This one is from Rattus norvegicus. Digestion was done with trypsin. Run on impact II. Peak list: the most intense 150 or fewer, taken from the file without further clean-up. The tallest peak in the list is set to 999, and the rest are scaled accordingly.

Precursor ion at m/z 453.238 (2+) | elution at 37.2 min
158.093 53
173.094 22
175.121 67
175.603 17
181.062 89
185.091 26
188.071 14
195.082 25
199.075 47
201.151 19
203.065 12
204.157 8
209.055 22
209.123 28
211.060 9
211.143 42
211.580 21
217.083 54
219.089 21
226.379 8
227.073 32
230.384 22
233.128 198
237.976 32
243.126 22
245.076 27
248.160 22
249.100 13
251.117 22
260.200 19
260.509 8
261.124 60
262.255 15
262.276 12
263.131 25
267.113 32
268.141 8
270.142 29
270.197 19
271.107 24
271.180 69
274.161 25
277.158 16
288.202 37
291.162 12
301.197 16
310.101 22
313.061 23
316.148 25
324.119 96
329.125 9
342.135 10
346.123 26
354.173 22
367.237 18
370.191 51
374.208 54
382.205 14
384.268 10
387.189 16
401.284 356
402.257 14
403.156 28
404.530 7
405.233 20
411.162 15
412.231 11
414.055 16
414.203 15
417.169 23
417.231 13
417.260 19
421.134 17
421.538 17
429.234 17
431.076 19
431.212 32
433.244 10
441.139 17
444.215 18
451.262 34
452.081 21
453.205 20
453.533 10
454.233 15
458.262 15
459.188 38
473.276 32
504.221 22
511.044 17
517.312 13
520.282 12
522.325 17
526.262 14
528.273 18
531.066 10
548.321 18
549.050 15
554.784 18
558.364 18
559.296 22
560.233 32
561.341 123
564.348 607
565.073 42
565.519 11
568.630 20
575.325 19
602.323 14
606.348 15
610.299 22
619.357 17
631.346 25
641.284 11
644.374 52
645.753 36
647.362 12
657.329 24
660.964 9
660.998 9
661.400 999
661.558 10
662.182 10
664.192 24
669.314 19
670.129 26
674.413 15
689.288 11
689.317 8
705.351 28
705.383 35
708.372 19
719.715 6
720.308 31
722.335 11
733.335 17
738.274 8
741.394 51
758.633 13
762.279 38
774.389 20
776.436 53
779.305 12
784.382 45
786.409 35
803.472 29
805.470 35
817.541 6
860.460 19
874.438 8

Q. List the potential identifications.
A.
* EDPYLIR, probability 0.99

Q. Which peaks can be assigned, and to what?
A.
158.093 y1-NH3+
175.121 y1+
217.083 a2+
233.128 int. PY-CO
245.076 b2+
261.124 int. PY
274.161 y4-NH3++
288.202 y2+
324.119 b3-H2O+
374.208 int. PYL
401.284 y3+
564.348 y4+
644.374 y5-NH3+
661.400 y5+

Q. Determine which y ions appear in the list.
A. y1, y2, y3, y4 and y5.

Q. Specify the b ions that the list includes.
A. b2.

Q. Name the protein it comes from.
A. Cytochrome P450 2D1 (Cyp2d1, P10633), residues 201 to 207; the same sequence is also encoded elsewhere (other genes: 2).